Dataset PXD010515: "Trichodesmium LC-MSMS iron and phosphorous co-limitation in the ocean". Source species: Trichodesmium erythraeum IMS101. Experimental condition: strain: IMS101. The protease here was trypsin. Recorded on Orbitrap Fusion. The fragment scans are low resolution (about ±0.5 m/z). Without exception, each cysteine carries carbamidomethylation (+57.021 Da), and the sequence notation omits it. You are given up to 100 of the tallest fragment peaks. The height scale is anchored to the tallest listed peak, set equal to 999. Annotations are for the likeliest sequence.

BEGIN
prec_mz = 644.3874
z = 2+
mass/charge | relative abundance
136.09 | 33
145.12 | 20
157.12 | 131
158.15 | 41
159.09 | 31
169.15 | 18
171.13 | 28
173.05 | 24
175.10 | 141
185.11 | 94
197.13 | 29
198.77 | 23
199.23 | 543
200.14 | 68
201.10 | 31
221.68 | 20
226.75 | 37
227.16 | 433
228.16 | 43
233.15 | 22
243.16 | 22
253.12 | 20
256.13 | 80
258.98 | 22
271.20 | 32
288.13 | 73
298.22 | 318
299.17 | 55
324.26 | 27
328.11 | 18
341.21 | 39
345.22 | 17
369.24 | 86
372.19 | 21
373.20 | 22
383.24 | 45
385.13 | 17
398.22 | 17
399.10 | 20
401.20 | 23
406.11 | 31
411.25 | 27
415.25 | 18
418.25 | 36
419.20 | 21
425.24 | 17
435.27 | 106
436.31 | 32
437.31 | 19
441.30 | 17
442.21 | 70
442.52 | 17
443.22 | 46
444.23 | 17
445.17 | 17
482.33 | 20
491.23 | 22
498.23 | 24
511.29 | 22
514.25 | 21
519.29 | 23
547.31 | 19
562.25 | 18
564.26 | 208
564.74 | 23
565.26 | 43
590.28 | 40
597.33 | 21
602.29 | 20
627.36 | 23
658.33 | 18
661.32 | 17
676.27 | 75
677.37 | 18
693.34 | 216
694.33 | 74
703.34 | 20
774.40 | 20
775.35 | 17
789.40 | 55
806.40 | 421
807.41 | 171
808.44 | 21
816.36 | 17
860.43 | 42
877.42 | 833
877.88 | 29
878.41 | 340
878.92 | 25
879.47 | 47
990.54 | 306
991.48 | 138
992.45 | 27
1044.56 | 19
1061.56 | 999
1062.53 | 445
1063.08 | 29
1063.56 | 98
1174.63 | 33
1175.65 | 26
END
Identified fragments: 175.10 is y_1 +R; 288.13 is y_2 +I; 435.27 is y_3 +F; 564.26 is y_4 +E; 693.34 is y_5 +E; 806.40 is y_6 +L; 877.42 is y_7 +A; 990.54 is y_8 +I; 1061.56 is y_9 +A; 1174.63 is y_10 +I; 227.16 is b_2 +LI; 298.22 is b_3 +A; 411.25 is b_4 +I; 482.33 is b_5 +A; 157.12 is y_1-18; 271.20 is y_2-17; 418.25 is y_3-17; 676.27 is y_5-17; 789.40 is y_6-17; 860.43 is y_7-17; 199.23 is a_2; 383.24 is a_4; 436.31 is y_3+i; 677.37 is y_5-17+i; 694.33 is y_5+i; 807.41 is y_6+i; 991.48 is y_8+i; 1062.53 is y_9+i; 1175.65 is y_10+i
Shortlist:
1) LIAIALEEFIR (confident)
Formula: C61H102N14O16 | Calculated mass: 1286.7598 Da | Matched intensity: 71% | Backbone bonds with an ion: 10 of 10 | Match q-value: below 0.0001 | Source protein: Transcriptional regulator, CopG family (Tery_0629, Q118K3) | Taxon: Trichodesmium erythraeum | Order not fixed by the main ion series: none